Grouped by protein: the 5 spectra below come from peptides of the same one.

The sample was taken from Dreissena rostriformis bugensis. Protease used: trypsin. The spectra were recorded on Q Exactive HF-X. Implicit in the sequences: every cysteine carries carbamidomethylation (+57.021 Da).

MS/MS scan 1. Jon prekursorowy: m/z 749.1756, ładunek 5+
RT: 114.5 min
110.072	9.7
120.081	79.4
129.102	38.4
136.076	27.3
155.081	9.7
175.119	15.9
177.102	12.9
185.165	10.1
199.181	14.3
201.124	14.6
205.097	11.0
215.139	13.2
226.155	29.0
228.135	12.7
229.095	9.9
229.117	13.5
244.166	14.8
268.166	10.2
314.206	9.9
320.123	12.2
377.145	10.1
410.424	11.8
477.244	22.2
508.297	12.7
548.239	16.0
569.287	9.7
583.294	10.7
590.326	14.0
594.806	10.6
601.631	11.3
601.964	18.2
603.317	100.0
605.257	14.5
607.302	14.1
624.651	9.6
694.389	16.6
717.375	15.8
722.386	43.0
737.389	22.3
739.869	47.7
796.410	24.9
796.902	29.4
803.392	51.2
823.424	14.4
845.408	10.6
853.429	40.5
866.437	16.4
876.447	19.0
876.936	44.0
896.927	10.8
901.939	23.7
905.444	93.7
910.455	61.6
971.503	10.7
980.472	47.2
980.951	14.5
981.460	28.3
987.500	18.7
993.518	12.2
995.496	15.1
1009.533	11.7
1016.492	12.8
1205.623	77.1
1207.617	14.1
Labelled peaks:
| m/z | ion |
|---|---|
| 110.072 | immonium H |
| 120.081 | immonium F |
| 175.119 | y1 |
| 177.102 | internal FG-CO |
| 201.124 | internal DL-CO |
| 205.097 | internal FG |
| 226.155 | internal PK |
| 228.135 | internal LN |
| 229.095 | internal NN |
| 229.117 | internal DL |
| 320.123 | internal DFG |
| 377.145 | internal GFGD |
| 477.244 | y4 |
| 569.287 | b15+++ |
| 590.326 | y5 |
| 594.806 | y10-NH3++ |
| 603.317 | y10++ |
| 607.302 | b16+++ |
| 694.389 | a6 |
| 717.375 | y12++ |
| 722.386 | b6 |
| 737.389 | y6 |
| 739.869 | b13++ |
| 796.410 | b14++ |
| 803.392 | y14++ |
| 853.429 | b15++ |
| 866.437 | y7 |
| 876.936 | y15++ |
| 896.927 | y16-NH3++ |
| 901.939 | b16-NH3++ |
| 905.444 | y16++ |
| 910.455 | b16++ |
| 980.472 | y8 |
| 995.496 | b18++ |
| 1205.623 | y10 |
Likeliest peptide: VDKLEHPKPDFGDLNNLGFGDLDPKNEFINSTR
Assignment confidence: 99%

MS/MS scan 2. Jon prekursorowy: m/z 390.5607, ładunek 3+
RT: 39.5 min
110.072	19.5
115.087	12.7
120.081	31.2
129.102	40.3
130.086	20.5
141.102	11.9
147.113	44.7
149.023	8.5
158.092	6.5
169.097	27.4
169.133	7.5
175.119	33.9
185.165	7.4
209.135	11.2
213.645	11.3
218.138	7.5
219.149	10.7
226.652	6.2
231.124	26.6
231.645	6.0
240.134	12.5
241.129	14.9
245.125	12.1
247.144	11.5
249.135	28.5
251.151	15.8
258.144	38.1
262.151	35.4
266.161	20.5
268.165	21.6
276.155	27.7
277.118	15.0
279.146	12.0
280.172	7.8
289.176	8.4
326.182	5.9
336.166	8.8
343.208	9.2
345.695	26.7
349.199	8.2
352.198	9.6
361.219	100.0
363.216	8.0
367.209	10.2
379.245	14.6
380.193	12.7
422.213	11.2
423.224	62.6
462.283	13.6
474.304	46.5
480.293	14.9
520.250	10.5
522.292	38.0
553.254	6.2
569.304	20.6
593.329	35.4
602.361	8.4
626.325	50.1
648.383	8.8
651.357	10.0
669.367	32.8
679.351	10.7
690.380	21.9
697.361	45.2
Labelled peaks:
| m/z | ion |
|---|---|
| 110.072 | immonium H |
| 120.081 | immonium F |
| 129.102 | y1-H2O |
| 130.086 | y1-NH3 |
| 147.113 | y1 |
| 231.645 | b4-H2O++ |
| 249.135 | b2-NH3 |
| 258.144 | y2-H2O |
| 266.161 | b2 |
| 268.165 | internal PAV |
| 276.155 | y2 |
| 280.172 | b5-H2O++ |
| 289.176 | b5++ |
| 345.695 | y6++ |
| 352.198 | internal HLT |
| 379.245 | b3 |
| 423.224 | y3 |
| 462.283 | b4-H2O |
| 480.293 | b4 |
| 522.292 | y4 |
| 593.329 | y5 |
| 648.383 | b6 |
| 690.380 | y6 |
Likeliest peptide: KHLTPAVFEK
Assignment confidence: 99%

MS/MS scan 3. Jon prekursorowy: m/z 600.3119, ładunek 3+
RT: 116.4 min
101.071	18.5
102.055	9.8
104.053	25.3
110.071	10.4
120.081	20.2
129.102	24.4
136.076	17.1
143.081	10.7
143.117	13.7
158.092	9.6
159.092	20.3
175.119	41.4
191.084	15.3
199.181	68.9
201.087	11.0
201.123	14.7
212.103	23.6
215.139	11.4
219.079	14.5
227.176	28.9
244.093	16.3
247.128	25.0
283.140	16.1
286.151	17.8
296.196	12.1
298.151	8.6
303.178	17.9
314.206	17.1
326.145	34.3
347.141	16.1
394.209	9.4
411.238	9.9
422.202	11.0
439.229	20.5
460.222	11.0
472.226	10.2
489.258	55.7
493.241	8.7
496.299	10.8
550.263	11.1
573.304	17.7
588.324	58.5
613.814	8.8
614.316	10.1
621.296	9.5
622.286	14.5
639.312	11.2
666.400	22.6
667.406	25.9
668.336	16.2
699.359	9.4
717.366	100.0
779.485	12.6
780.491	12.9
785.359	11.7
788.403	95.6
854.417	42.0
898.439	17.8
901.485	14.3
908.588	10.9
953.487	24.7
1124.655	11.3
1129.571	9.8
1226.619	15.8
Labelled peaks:
| m/z | ion |
|---|---|
| 101.071 | immonium Q |
| 102.055 | immonium E |
| 104.053 | immonium M |
| 158.092 | y1-NH3 |
| 159.092 | immonium W |
| 175.119 | y1 |
| 191.084 | internal SM-CO |
| 199.181 | a2 |
| 201.087 | internal AE |
| 201.123 | internal IS |
| 212.103 | internal PGG |
| 219.079 | internal SM |
| 227.176 | b2 |
| 283.140 | internal QPG |
| 286.151 | y2-NH3 |
| 296.196 | b3-H2O |
| 303.178 | y2 |
| 314.206 | b3 |
| 326.145 | internal PGGN |
| 439.229 | internal PGGNL |
| 460.222 | internal ISMQ |
| 472.226 | y3-NH3 |
| 489.258 | y3 |
| 573.304 | b5 |
| 588.324 | y4 |
| 613.814 | y11++ |
| 614.316 | y11++ iso1 |
| 699.359 | y5-H2O |
| 717.366 | y5 |
| 788.403 | y6 |
| 898.439 | b9 |
| 901.485 | y7 |
| 1129.571 | y10 |
| 1226.619 | y11 |
Likeliest peptide: IISMQPGGNLAEVWQR
Assignment confidence: 99%

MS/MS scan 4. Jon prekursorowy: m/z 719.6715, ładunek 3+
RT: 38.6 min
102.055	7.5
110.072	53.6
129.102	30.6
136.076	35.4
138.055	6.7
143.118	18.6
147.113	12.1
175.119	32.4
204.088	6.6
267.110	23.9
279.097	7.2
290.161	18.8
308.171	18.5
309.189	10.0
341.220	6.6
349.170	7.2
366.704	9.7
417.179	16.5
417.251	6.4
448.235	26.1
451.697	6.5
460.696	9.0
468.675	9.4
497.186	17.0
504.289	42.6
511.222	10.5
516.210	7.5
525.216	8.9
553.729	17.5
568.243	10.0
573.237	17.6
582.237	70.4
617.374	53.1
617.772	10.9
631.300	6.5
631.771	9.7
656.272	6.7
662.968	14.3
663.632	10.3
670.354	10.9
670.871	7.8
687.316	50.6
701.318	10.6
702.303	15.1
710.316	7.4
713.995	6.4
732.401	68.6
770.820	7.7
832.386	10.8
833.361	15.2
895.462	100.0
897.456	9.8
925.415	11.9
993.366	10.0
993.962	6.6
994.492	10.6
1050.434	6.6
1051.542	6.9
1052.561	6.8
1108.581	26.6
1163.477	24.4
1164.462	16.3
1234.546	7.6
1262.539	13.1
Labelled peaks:
| m/z | ion |
|---|---|
| 102.055 | immonium E |
| 110.072 | immonium H |
| 136.076 | immonium Y |
| 143.118 | a2 |
| 175.119 | y1 |
| 267.110 | internal EH |
| 279.097 | internal YD |
| 290.161 | b3-H2O |
| 308.171 | b3 |
| 309.189 | y5++ |
| 366.704 | y6++ |
| 417.179 | b8++ |
| 417.251 | y3 |
| 448.235 | y7++ |
| 451.697 | b9-H2O++ |
| 460.696 | b9++ |
| 504.289 | y4 |
| 516.210 | b10-H2O++ |
| 525.216 | b10++ |
| 553.729 | b11++ |
| 573.237 | b12-H2O++ |
| 582.237 | b12++ |
| 617.374 | y5 |
| 631.300 | b6 |
| 631.771 | b13++ |
| 662.968 | y18+++ |
| 713.995 | precursor-NH3+++ |
| 732.401 | y6 |
| 770.820 | b15++ |
| 832.386 | y15++ |
| 833.361 | b8 |
| 895.462 | y7 |
| 925.415 | y17++ |
| 993.962 | y18++ |
| 1051.542 | y9 |
| 1108.581 | y10 |
| 1163.477 | b12 |
| 1234.546 | a13 |
| 1262.539 | b13 |
Likeliest peptide: GIHGEHSDSEGGVYDISNKR
Assignment confidence: 99%

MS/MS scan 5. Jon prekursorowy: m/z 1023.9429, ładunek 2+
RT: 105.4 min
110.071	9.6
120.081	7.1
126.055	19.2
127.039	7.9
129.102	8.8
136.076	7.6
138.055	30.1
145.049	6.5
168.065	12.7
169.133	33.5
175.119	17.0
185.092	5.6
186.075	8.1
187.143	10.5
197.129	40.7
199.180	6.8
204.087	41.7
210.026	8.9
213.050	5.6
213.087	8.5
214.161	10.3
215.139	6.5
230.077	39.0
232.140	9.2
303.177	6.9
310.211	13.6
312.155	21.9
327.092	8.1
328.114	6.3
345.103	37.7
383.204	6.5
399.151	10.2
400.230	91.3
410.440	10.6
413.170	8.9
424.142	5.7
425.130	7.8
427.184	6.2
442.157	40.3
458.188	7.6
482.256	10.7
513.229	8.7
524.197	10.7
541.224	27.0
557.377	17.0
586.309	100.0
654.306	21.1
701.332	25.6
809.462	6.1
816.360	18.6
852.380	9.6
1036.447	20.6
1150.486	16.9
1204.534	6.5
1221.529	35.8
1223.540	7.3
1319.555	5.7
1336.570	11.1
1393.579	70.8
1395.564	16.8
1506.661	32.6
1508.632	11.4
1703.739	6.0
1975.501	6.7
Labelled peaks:
| m/z | ion |
|---|---|
| 136.076 | immonium Y |
| 169.133 | internal PV-CO |
| 175.119 | y1 |
| 185.092 | internal DP-CO |
| 197.129 | internal PV |
| 213.050 | b2-NH3 |
| 213.087 | internal DP |
| 230.077 | b2 |
| 232.140 | y2 |
| 303.177 | y3 |
| 310.211 | internal PVL |
| 312.155 | internal DPV |
| 327.092 | b3-H2O |
| 328.114 | internal DDP |
| 345.103 | b3 |
| 383.204 | y4-NH3 |
| 400.230 | y4 |
| 424.142 | b4-H2O |
| 425.130 | b4-NH3 |
| 427.184 | internal DDPV |
| 442.157 | b4 |
| 482.256 | internal PVLGD |
| 513.229 | a5 |
| 524.197 | b5-NH3 |
| 541.224 | b5 |
| 586.309 | y5 |
| 654.306 | b6 |
| 701.332 | y6 |
| 816.360 | y7 |
| 1036.447 | y9 |
| 1150.486 | y10 |
| 1221.529 | y11 |
| 1393.579 | y13 |
| 1506.661 | y14 |
Likeliest peptide: NDDPVLGDANGYDDWPAGR
Assignment confidence: 99%

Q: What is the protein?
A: Arginine kinase (DPMN_052597, A0A9D4CLS7, Dreissena polymorpha).

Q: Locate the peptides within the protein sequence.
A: KHLTPAVFEK (24-33), VDKLEHPKPDFGDLNNLGFGDLDPKNEFINSTR (87-119), NDDPVLGDANGYDDWPAGR (185-203), IISMQPGGNLAEVWQR (225-240), GIHGEHSDSEGGVYDISNKR (304-323).

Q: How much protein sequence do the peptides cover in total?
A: Out of 354 residues, 98; that is 28%.